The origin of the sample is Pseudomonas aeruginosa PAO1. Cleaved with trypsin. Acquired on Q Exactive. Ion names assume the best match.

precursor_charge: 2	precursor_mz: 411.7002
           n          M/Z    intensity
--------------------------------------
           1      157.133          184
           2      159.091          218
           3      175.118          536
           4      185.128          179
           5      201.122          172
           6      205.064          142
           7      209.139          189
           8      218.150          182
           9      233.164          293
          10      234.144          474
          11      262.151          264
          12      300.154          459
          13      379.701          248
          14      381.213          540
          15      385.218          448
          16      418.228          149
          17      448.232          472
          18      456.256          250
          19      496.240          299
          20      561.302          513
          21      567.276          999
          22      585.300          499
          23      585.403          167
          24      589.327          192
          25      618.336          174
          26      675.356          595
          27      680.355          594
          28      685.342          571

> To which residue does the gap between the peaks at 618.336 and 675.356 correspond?
Peak-to-peak difference 57.020; matches glycine (G), residue mass 57.021.

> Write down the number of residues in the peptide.
A total of 7 residues.

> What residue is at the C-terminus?
Arginine, R.

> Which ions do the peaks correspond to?
175.12 (y1 +R); 262.15 (y2 +S); 448.23 (y3 +W); 618.34 (y5 +GL); 675.36 (y6 +G); 205.06 (b2 +M[+15.9949]G); 379.70 (precursor-CH4SO++); 159.09 (immonium W)

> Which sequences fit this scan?
M[+15.9949]GGLWSR
Match confidence: confident
Competing matches: nothing close
Likely interfering peptide: RVEAEVEAEAK/3 at m/z 410.88, with 218.15 (y2); 385.22 (b3); 418.23 (y4); 456.26 (b4); 585.30 (b5)